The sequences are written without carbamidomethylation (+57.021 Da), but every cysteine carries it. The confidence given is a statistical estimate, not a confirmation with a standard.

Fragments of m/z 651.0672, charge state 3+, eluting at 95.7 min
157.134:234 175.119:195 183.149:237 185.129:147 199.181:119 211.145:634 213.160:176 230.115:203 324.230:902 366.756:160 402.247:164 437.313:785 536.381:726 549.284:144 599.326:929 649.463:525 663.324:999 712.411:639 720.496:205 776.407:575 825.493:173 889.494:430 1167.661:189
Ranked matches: {"LAPLLLVLTQLINM(ox)NLR": "very high, 99%"}
Mods: oxidation on M14
Molecular formula: C89H159N23O23S
Precursor error: +5.0 ppm
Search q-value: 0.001
Source protein: UDP-glucose:glycoprotein glucosyltransferase 1 (Uggt1, Q6P5E4)
Residues: 1003-1019
Precursor neutral mass: 1950.180 Da
Order not shown by the fragments: L1-A2, P3-V7, L8-Q10, N15-L16
Assigned peaks: a2 157.134 | y1 175.119 | b2 185.129 | internal-PLL 324.230 | y3 402.247 | internal-PLLL 437.313 | internal-PLLLV 536.381 | y4 549.284 | y5-CH4SO 599.326 | internal-PLLLVL 649.463 | y5 663.324 | y6-CH4SO 712.411 | b7 720.496 | y6 776.407 | y7-CH4SO 825.493 | y7 889.494

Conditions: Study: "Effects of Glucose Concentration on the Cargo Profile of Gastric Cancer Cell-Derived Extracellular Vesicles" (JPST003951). organism=Mus musculus. Recorded for this sample: strain: GAN-KP gastric cancer cells; material: extracellular vesicles from conditioned medium. The enzyme used for digestion was trypsin. Acquisition was done on Q Exactive.